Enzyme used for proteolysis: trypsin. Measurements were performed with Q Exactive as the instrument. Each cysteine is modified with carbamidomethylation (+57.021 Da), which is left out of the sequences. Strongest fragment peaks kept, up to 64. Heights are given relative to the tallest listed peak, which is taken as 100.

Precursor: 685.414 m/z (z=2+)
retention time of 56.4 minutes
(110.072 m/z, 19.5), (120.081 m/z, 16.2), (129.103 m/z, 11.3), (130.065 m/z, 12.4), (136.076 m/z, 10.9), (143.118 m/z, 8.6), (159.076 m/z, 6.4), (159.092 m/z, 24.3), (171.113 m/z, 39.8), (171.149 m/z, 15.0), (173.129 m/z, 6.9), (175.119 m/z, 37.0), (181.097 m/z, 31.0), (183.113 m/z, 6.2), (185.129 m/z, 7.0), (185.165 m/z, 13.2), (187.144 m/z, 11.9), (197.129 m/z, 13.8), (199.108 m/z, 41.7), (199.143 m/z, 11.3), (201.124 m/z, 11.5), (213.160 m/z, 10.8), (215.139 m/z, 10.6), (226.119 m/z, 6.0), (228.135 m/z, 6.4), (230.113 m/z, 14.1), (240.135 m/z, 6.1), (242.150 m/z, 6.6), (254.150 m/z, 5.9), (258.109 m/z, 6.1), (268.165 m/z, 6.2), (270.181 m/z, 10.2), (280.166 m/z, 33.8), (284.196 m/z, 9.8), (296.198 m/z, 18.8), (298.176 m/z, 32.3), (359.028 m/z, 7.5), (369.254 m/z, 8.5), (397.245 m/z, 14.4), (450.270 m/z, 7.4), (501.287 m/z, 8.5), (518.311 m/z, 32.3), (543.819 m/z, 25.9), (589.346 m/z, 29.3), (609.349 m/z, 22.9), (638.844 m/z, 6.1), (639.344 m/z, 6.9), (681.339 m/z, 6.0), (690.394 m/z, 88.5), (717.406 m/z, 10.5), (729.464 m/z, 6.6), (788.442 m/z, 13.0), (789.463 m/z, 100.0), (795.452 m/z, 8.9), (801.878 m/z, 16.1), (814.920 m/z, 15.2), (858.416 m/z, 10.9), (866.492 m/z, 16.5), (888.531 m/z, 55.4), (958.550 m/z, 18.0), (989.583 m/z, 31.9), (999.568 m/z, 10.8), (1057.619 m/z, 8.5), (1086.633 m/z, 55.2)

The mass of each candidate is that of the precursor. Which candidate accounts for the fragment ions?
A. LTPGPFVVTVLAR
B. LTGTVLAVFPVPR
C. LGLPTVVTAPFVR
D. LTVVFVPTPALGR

Chosen: C (LGLPTVVTAPFVR). b and y ions matched: 2 for A, 3 for B, 11 for C and 2 for D.

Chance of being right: 99%
Identified fragments: [(120.081, "immonium F"), (143.118, "a2"), (171.113, "b2"), (171.149, "internal VV-28"), (173.129, "internal TV-28"), (175.119, "y1"), (181.097, "internal PT-18"), (183.113, "internal TV-18"), (199.108, "internal PT"), (199.143, "internal VV"), (201.124, "internal TV"), (268.165, "internal GLP"), (280.166, "internal PTV-18"), (284.196, "b3"), (298.176, "internal PTV"), (397.245, "internal PTVV"), (501.287, "y4-17"), (518.311, "y4"), (543.819, "y10^2+"), (589.346, "y5"), (690.394, "y6"), (789.463, "y7"), (888.531, "y8"), (989.583, "y9"), (1086.633, "y10")]